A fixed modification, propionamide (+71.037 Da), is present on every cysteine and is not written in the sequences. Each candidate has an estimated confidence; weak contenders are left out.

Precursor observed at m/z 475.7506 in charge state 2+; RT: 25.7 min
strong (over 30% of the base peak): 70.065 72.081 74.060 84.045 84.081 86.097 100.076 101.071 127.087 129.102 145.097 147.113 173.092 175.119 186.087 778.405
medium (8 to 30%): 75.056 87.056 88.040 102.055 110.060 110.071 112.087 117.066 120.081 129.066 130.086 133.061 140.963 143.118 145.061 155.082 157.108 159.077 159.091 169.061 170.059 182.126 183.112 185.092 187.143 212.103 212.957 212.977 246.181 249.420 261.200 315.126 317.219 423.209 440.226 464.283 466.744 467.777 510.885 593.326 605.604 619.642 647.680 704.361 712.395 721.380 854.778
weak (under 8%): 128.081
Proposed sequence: ATGQEFAVK (near certain, 99%)
Chemical formula: C42H67N11O14; Calculated mass: 949.4869 Da; Bond coverage: 8 of 8; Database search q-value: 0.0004; Order not fixed by the main ion series: none
Peak annotations:
m/z 145.097: a2+
m/z 173.092: b2+
m/z 147.113: y1+
m/z 129.102: y1-H2O+
m/z 778.405: y7+
m/z 84.081: immonium K-NH3
m/z 101.071: immonium Q
m/z 72.081: immonium V
m/z 74.060: immonium T
m/z 84.045: immonium E-H2O
m/z 593.326: y5+
m/z 120.081: immonium F
m/z 155.082: b2-H2O+
m/z 464.283: y4+
m/z 317.219: y3+
m/z 130.086: y1-NH3+
m/z 212.103: b3-H2O+
m/z 246.181: y2+
m/z 102.055: immonium E
m/z 721.380: y6+
m/z 315.126: int. GQE
m/z 704.361: y6-NH3+
m/z 466.744: precursor-H2O++
m/z 440.226: y8++

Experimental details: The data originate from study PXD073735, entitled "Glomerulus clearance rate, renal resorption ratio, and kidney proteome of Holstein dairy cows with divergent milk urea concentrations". The sample comes from Bos taurus. Experimental condition: strain: German Holstein; material: kidney cortex and medulla; medium: total mixed ration, 15% crude protein. Cleaved with trypsin. Instrument | Q Exactive HF.